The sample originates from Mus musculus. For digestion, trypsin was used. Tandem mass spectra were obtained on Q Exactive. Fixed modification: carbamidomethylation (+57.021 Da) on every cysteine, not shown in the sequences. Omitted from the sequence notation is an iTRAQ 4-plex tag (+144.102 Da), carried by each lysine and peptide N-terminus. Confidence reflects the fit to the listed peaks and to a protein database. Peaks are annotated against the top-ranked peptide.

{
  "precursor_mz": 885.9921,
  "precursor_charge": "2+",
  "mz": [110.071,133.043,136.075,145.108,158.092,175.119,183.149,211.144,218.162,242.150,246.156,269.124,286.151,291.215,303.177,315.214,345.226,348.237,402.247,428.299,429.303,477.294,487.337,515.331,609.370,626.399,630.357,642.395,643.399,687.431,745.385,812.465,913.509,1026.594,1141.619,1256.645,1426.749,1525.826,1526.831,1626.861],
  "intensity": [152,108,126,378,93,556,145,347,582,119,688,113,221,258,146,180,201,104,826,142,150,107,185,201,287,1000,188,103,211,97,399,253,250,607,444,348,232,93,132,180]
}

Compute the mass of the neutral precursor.
From (m/z − 1.00728) × 2 we get 1769.970 Da.

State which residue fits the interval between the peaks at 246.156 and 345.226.
With a residue mass of 99.068, valine (V) matches the gap of 99.070.

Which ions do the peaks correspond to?
- whole tag, 145.108
- y(1)-NH3, 158.092
- y(1), 175.119
- internal PL-CO, 183.149
- internal PL, 211.144
- a(1), 218.162
- internal IQ, 242.150
- b(1), 246.156
- y(2)-NH3, 286.151
- y(2), 303.177
- b(2), 345.226
- b(3), 402.247
- a(4), 487.337
- b(4), 515.331
- y(5)-NH3, 609.370
- y(5), 626.399
- b(5), 630.357
- b(6), 745.385
- y(7), 812.465
- y(8), 913.509
- y(9), 1026.594
- y(10), 1141.619
- y(11), 1256.645
- y(13), 1426.749
- y(14), 1525.826
- y(14) M+1, 1526.831

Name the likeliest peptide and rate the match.
- TVGIDDLTGEPLIQR	99%

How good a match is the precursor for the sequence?
Error in ppm: +2.9 (calculated m/z 885.9895).

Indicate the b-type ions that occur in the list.
b1, b2, b3, b4, b5 and b6.